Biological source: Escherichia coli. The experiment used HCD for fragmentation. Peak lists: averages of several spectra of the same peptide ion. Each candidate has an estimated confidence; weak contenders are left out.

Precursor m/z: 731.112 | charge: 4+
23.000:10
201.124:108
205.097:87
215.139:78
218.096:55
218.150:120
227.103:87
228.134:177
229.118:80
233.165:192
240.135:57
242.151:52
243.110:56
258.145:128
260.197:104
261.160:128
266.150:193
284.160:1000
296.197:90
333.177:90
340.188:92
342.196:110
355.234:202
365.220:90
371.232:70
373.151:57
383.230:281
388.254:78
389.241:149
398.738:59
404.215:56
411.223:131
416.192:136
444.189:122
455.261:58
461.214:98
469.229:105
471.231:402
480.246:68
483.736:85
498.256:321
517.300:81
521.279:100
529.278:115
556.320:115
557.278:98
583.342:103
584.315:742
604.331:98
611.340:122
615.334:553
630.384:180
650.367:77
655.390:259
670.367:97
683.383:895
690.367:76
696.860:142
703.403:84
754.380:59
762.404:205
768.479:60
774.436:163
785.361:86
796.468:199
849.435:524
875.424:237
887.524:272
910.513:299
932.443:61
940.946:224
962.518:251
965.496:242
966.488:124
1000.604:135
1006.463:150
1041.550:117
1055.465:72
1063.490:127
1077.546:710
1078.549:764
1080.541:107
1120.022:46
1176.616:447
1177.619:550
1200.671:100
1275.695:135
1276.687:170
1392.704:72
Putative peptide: RGAGEIVLNMMNQDGVRN(+0.98)GYDLEQLK
Reliability: very strong, 99%
Modifications: deamidation on N18; Molecular formula: C122H201N37O42S2; Source protein: Imidazole glycerol phosphate synthase subunit HisF (hisF, P60664); Residues: 169-194; Species: Escherichia coli; Order taken from the database: R1-E5, N12-Q13, G15-N18, G19-D21, L25-K26
Assigned peaks: [(260.197, "y2 +LK"), (388.254, "y3 +Q"), (517.300, "y4 +E"), (630.384, "y5 +L"), (965.496, "y8 +GYD"), (1392.704, "y12"), (696.860, "y12++"), (754.380, "y13++ +D"), (875.424, "y15++ +NQ"), (940.946, "y16++ +M"), (1006.463, "y17++ +M"), (1063.490, "y18++ +N"), (1120.022, "y19++ +L"), (471.231, "b5"), (584.315, "b6 +I"), (683.383, "b7 +V"), (796.468, "b8 +L"), (398.738, "b8++"), (910.513, "b9 +N"), (1041.550, "b10 +M"), (521.279, "b10++"), (371.232, "y3-NH3"), (932.443, "y16-NH3++"), (785.361, "b15-NH3++"), (556.320, "a6"), (655.390, "a7"), (768.479, "a8"), (342.196, "int(EIV)"), (966.488, "y8 isotope")]